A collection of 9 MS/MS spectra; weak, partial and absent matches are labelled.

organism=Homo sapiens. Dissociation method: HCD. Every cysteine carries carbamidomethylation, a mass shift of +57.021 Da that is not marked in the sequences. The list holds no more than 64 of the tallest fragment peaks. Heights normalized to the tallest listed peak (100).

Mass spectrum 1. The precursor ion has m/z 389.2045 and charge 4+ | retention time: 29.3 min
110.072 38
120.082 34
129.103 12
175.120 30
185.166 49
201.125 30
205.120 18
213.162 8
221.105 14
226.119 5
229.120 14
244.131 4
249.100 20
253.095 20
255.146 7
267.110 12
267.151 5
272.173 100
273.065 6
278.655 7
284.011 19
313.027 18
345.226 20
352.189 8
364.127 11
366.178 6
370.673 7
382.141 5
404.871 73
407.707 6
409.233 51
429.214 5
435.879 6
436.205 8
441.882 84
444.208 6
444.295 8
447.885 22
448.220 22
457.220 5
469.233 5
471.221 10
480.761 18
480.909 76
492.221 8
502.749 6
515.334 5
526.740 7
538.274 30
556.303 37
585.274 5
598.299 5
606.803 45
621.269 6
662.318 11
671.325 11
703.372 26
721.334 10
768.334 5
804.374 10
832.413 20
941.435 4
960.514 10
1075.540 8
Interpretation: LVEHDKEFFHPR (secure)
Assigned peaks: 110.072 imm(H) | 120.082 imm(F) | 175.120 y1 | 185.166 a2 | 201.125 internal VE-CO | 205.120 y3^2 | 213.162 b2 | 229.120 internal VE | 244.131 internal DK | 249.100 internal EH-H2O | 253.095 internal HD | 255.146 y2-NH3 | 267.110 internal EH | 272.173 y2 | 278.655 y4^2 | 352.189 y5^2 | 364.127 internal EHD-H2O | 366.178 internal VEH | 382.141 internal EHD | 404.871 y9^3 | 407.707 y6-H2O^2 | 409.233 y3 | 447.885 y10^3 | 448.220 y10^3 isotope | 480.761 y7^2 | 480.909 y11^3 | 538.274 y8^2 | 556.303 y4 | 606.803 y9^2 | 662.318 y10-H2O^2 | 671.325 y10^2 | 703.372 y5 | 832.413 y6 | 960.514 y7 | 1075.540 y8

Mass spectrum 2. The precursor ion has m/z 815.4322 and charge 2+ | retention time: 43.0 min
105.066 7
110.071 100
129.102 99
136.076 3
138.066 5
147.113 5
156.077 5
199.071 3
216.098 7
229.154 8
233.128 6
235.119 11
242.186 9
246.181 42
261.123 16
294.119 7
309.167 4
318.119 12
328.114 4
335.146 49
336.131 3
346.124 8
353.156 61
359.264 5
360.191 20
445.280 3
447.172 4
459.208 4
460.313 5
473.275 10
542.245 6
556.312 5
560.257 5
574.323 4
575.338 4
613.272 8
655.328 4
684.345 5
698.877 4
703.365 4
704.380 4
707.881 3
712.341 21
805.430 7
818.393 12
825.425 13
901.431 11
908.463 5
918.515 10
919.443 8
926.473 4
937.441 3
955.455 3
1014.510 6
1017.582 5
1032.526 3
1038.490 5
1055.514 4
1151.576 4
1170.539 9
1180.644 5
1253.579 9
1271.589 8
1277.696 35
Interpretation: SQHPYVLTEDTLKV (secure)
Assigned peaks: 110.071 imm(H) | 136.076 imm(Y) | 199.071 b2-NH3 | 216.098 b2 | 229.154 y2-NH3 | 233.128 internal PY-CO | 235.119 internal HP | 242.186 internal LK | 246.181 y2 | 261.123 internal PY | 328.114 internal TED-H2O | 335.146 b3-H2O | 336.131 b3-NH3 | 346.124 internal TED | 353.156 b3 | 359.264 y3 | 360.191 internal PYV | 447.172 internal TEDT | 459.208 internal LTED | 460.313 y4 | 473.275 internal PYVL | 574.323 internal PYVLT | 575.338 y5 | 613.272 b5 | 684.345 a6 | 698.877 y12-H2O^2 | 703.365 internal PYVLTE | 704.380 y6 | 707.881 y12^2 | 712.341 b6 | 805.430 y7 | 825.425 b7 | 908.463 b8-H2O | 918.515 y8 | 926.473 b8 | 1017.582 y9 | 1038.490 b9-NH3 | 1055.514 b9 | 1170.539 b10 | 1180.644 y10 | 1253.579 b11-H2O | 1271.589 b11 | 1277.696 y11

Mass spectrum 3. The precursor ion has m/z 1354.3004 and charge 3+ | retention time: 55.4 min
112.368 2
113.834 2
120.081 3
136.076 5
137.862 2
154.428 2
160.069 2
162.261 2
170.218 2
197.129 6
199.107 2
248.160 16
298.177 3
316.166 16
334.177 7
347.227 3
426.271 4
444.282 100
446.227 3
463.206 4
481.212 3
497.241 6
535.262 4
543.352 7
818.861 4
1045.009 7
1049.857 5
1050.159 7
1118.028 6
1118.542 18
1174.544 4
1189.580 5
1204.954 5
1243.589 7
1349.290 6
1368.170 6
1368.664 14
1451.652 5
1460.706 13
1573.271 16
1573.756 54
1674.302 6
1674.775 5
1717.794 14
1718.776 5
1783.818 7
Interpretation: FSVYMSSNPEGGAGSELIFGGYDHSHFSGSLNWVPVTK (uncertain)
Assigned peaks: 120.081 imm(F) | 136.076 imm(Y) | 197.129 internal VP | 248.160 y2 | 298.177 internal PVT | 316.166 b3-H2O | 334.177 b3 | 347.227 y3 | 426.271 y4-H2O | 444.282 y4 | 481.212 internal SVYM | 497.241 b4 | 543.352 y5 | 1118.028 y20^2 | 1573.271 y30^2

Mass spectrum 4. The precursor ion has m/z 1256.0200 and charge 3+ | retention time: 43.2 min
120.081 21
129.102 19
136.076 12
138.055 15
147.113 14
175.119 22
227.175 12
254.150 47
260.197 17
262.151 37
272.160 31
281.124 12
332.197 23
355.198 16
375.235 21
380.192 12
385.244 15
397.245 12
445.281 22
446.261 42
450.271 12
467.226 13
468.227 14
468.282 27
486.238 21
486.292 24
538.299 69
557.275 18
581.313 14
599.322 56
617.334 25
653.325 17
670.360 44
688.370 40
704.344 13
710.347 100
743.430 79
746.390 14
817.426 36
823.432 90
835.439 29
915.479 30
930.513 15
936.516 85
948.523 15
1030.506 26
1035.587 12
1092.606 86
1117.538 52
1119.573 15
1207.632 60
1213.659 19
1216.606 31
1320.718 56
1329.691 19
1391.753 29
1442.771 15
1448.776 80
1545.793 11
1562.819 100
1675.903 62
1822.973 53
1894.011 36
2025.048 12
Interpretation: APRTFTLLDPKASLLTM(+15.99)AFLNGALDGVILGDYLSR (secure)
Assigned peaks: 120.081 imm(F) | 136.076 imm(Y) | 175.119 y1 | 227.175 internal LL | 254.150 internal ASL-H2O | 262.151 y2 | 272.160 internal ASL | 332.197 internal AFL | 375.235 y3 | 385.244 internal ASLL | 538.299 y4 | 653.325 y5 | 710.347 y6 | 823.432 y7 | 936.516 y8 | 1035.587 y9 | 1092.606 y10 | 1119.573 y21-NH3^2 | 1207.632 y11 | 1320.718 y12 | 1391.753 y13 | 1448.776 y14 | 1545.793 y15-NH3 | 1562.819 y15 | 1675.903 y16 | 1822.973 y17 | 1894.011 y18

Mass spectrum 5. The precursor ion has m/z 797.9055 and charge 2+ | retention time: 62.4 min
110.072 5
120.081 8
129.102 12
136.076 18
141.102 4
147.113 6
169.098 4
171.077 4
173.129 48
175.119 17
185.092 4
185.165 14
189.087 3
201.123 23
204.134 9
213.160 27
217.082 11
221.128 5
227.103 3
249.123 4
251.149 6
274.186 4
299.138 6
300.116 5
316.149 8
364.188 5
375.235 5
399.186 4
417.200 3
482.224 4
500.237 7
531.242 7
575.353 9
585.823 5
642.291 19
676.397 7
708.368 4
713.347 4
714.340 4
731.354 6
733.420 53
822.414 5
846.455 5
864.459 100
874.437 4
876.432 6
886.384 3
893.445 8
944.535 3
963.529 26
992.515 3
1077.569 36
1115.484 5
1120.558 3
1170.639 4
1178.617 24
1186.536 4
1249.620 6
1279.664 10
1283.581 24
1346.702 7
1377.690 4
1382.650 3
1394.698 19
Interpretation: SIN(+0.98)TTNVMGTSLTVR (secure)
Assigned peaks: 171.077 internal TS-H2O | 173.129 a2 | 175.119 y1 | 189.087 internal TS | 201.123 b2 | 217.082 internal N(+0.98)T | 274.186 y2 | 316.149 b3 | 375.235 y3 | 399.186 b4-H2O | 417.200 b4 | 500.237 b5-H2O | 575.353 y5 | 676.397 y6 | 713.347 b7-H2O | 731.354 b7 | 733.420 y7 | 846.455 y8-H2O | 864.459 y8 | 963.529 y9 | 1077.569 y10 | 1178.617 y11 | 1279.664 y12 | 1394.698 y13

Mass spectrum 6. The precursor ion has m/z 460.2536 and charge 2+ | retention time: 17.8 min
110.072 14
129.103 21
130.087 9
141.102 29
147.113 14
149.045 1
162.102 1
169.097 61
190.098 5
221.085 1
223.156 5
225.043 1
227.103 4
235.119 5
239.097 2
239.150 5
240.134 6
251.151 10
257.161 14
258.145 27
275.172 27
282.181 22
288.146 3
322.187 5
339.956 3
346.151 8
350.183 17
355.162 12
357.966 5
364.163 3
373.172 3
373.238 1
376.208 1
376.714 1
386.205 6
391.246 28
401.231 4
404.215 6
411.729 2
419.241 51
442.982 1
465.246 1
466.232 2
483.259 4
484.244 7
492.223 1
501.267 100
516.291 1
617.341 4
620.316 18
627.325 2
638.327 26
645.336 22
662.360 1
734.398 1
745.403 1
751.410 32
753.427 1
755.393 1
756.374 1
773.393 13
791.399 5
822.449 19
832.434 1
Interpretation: PALHPEQK (secure)
Assigned peaks: 110.072 imm(H) | 129.103 y1-H2O | 130.087 y1-NH3 | 141.102 a2 | 147.113 y1 | 169.097 b2 | 223.156 internal LH-CO | 227.103 internal PE | 235.119 internal HP | 251.151 internal LH | 257.161 y2-H2O | 258.145 y2-NH3 | 275.172 y2 | 282.181 b3 | 322.187 internal ALH | 346.151 internal HPE-H2O | 355.162 internal PEQ | 364.163 internal HPE | 376.208 y6^2 | 386.205 y3-H2O | 391.246 a4 | 401.231 b4-H2O | 404.215 y3 | 411.729 y7^2 | 419.241 b4 | 483.259 y4-H2O | 484.244 y4-NH3 | 492.223 internal HPEQ | 501.267 y4 | 516.291 b5 | 617.341 a6 | 620.316 y5-H2O | 627.325 b6-H2O | 638.327 y5 | 645.336 b6 | 745.403 a7 | 751.410 y6 | 756.374 b7-NH3 | 773.393 b7 | 822.449 y7

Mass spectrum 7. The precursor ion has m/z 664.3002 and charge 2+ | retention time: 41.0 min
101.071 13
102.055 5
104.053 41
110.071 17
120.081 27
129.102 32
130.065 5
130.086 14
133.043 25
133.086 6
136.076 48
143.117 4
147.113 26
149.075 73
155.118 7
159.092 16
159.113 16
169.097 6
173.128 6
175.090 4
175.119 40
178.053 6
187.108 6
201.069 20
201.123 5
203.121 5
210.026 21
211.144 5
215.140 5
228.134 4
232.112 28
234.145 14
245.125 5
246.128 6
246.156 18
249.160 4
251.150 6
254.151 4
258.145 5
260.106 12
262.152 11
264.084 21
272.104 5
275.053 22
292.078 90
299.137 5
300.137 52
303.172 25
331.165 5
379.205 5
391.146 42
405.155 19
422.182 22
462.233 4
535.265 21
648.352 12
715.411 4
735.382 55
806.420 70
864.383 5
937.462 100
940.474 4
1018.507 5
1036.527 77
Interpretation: MCVMASLICSR (secure)
Assigned peaks: 104.053 imm(M) | 133.043 imm(C(cam)) | 173.128 internal SL-CO | 175.119 y1 | 201.123 internal SL | 232.112 internal CV-CO | 245.125 y2-NH3 | 260.106 internal CV | 262.152 y2 | 264.084 a2 | 292.078 b2 | 391.146 b3 | 405.155 y3-NH3 | 422.182 y3 | 535.265 y4 | 648.352 y5 | 735.382 y6 | 806.420 y7 | 937.462 y8 | 1018.507 y9-H2O | 1036.527 y9

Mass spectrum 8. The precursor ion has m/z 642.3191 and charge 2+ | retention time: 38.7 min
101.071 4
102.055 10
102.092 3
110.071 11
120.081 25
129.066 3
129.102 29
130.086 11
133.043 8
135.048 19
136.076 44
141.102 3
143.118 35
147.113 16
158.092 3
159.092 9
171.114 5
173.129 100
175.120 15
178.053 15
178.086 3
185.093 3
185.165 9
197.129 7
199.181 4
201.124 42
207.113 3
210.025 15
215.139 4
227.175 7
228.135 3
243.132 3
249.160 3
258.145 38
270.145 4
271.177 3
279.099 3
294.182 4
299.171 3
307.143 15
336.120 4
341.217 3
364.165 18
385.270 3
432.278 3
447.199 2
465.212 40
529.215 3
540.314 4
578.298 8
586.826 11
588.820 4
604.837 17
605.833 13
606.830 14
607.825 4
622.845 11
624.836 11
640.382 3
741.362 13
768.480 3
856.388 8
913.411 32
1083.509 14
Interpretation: SLGIGDYITGCK (secure)
Assigned peaks: 129.102 y1-H2O | 130.086 y1-NH3 | 133.043 imm(C(cam)) | 136.076 imm(Y) | 143.118 internal LG-CO | 147.113 y1 | 171.114 internal LG | 173.129 a2 | 197.129 internal IT-H2O | 201.124 b2 | 215.139 internal IT | 228.135 internal GIG | 258.145 b3 | 279.099 internal DY | 307.143 y2 | 336.120 internal GDY | 341.217 internal LGIG | 364.165 y3 | 447.199 y4-H2O | 465.212 y4 | 578.298 y5 | 741.362 y6 | 856.388 y7 | 913.411 y8 | 1083.509 y10

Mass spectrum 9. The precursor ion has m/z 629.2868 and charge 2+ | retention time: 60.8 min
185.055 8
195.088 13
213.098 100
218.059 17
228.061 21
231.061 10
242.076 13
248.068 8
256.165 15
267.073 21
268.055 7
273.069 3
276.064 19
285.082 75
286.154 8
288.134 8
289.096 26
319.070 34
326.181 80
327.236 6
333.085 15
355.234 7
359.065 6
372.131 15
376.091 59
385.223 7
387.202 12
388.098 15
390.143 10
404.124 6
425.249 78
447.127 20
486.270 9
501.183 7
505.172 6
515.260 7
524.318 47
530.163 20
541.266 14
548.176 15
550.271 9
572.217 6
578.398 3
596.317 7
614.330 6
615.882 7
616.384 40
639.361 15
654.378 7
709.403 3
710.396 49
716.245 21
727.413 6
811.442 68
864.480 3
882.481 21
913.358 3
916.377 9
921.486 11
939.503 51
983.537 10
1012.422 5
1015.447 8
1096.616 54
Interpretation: (+43.01)-DCGATWVVLGH (secure)
Assigned peaks: 195.088 y2-H2O | 213.098 y2 | 218.059 internal CG | 286.154 internal WV | 288.134 internal TW | 289.096 internal CGA | 319.070 b2 | 326.181 y3 | 376.091 b3 | 385.223 internal WVV | 387.202 internal TWV | 390.143 internal CGAT | 425.249 y4 | 447.127 b4 | 486.270 internal TWVV | 524.318 y5 | 530.163 b5-H2O | 541.266 y10-H2O^2 | 548.176 b5 | 550.271 y10^2 | 710.396 y6 | 716.245 b6-H2O | 811.442 y7 | 882.481 y8 | 921.486 y9-H2O | 939.503 y9